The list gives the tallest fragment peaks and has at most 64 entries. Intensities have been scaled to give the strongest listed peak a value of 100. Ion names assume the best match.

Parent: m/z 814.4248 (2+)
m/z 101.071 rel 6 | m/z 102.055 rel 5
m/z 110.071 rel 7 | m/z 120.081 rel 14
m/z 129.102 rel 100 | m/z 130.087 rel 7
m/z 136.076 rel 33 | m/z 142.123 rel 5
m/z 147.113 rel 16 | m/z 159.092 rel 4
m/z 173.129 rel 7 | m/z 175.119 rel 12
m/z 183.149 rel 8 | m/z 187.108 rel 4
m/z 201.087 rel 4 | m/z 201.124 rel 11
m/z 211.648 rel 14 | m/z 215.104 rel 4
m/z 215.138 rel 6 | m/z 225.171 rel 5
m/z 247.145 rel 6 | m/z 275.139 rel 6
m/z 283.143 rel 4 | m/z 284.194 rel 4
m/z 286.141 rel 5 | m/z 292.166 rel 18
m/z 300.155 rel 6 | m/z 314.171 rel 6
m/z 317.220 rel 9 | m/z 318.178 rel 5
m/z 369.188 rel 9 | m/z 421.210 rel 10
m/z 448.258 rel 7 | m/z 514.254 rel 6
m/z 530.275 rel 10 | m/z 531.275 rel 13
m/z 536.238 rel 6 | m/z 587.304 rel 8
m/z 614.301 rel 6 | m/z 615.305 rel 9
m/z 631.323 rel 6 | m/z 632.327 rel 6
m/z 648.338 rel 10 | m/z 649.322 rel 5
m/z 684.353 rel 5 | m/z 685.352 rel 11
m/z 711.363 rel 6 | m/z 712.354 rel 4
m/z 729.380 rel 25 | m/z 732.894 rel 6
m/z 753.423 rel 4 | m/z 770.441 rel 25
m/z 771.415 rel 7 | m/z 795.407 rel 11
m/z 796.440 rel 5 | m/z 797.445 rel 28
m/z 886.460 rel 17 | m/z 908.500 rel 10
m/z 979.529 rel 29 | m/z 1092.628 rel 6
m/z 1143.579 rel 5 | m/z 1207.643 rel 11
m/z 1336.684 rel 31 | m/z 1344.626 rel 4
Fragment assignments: 147.113 -> y1 +K; 317.220 -> y3 +GL; 448.258 -> y4 +M; 648.338 -> y6 +AE; 795.407 -> y7 +F; 908.500 -> y8 +L; 979.529 -> y9 +A; 1092.628 -> y10 +I; 1207.643 -> y11 +D; 1336.684 -> y12 +E; 732.894 -> y13²⁺ +K; 292.166 -> b2 +YK; 421.210 -> b3 +E; 536.238 -> b4 +D; 649.322 -> b5 +I; 129.102 -> y1-H2O; 130.087 -> y1-NH3; 631.323 -> y6-NH3; 275.139 -> b2-NH3; 300.155 -> internal DIA; 102.055 -> E immonium; 120.081 -> F immonium; 136.076 -> Y immonium
Plausible peptides: {"YKEDIALFAEMGLK": "very strong"}
Modifications: none; Elemental formula: C75H118N16O22S; Calculated monoisotopic mass: 1626.8327 Da; Bonds covered: 11 of 13; From protein: Aryl-phospho-beta-D-glucosidase BglA (bglA, P42973); Precursor neutral mass: 1626.835 Da; Order taken from the database: A9-E10, G12-L13

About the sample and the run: Origin (species): Bacillus subtilis subsp. subtilis str. 168. Conditions of this sample: strain: 168. Protease: trypsin. MS instrument: Q Exactive.